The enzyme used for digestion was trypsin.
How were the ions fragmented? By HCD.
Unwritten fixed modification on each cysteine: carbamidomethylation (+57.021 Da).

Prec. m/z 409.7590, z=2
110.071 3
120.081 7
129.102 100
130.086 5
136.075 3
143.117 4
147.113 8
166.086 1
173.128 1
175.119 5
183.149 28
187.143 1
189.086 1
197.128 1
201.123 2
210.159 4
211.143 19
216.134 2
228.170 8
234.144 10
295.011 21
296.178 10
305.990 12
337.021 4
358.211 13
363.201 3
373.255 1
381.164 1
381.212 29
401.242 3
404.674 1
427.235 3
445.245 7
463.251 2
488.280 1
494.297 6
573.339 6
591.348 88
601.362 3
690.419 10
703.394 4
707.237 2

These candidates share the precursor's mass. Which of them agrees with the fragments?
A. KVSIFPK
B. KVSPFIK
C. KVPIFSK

C
Ion types: b and y; matched: 5 for A, 5 for B and 8 for C.

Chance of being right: 99%
Marked peaks: 120.081 -> Imm-F, 129.102 -> y1-H2O, 130.086 -> y1-NH3, 147.113 -> y1, 197.128 -> int(VP), 210.159 -> b2-H2O, 211.143 -> b2-NH3, 216.134 -> y2-H2O, 228.170 -> b2, 234.144 -> y2, 296.178 -> y5++, 358.211 -> int(PIF), 363.201 -> y3-H2O, 381.212 -> y3, 401.242 -> precursor-NH3++, 445.245 -> int(PIFS), 494.297 -> y4, 573.339 -> y5-H2O, 591.348 -> y5, 690.419 -> y6